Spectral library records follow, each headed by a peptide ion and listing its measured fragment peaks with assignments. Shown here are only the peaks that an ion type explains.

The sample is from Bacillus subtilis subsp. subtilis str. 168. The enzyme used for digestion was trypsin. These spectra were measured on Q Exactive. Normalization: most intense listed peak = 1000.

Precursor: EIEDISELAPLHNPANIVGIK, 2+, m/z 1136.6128
  129.102  92 "y1-H2O"
  147.113  130 "y1"
  215.140  165 "a2"
  243.134  134 "b2"
  245.076  142 "internal-ED"
  283.140  44 "internal-NPA"
  317.218  248 "y3"
  358.160  88 "internal-IED"
  416.286  183 "y4"
  462.243  89 "internal-PLHN"
  469.191  203 "b4-H2O"
  487.204  377 "b4"
  572.290  104 "a5"
  600.287  96 "b5"
  811.499  357 "y8"
  925.550  125 "y9"
  1272.740  1000 "y12"
  1343.774  377 "y13"
  1456.868  91 "y14"
  1672.918  64 "y16"
Conf.: 0.99

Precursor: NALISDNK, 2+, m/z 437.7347
  129.102  432 "y1-H2O"
  130.087  78 "y1-NH3"
  147.113  154 "y1"
  157.134  74 "internal-AL-CO"
  158.092  1000 "a2"
  185.128  58 "internal-AL"
  186.087  532 "b2"
  199.181  130 "internal-LI-CO"
  227.175  77 "internal-LI"
  244.129  112 "y2-NH3"
  261.155  508 "y2"
  281.162  76 "b3-H2O"
  282.143  72 "b3-NH3"
  299.171  281 "b3"
  376.183  87 "y3"
  445.200  46 "y4-H2O"
  446.188  27 "y4-NH3"
  463.214  583 "y4"
  576.300  453 "y5"
  689.381  206 "y6"
Conf.: 0.99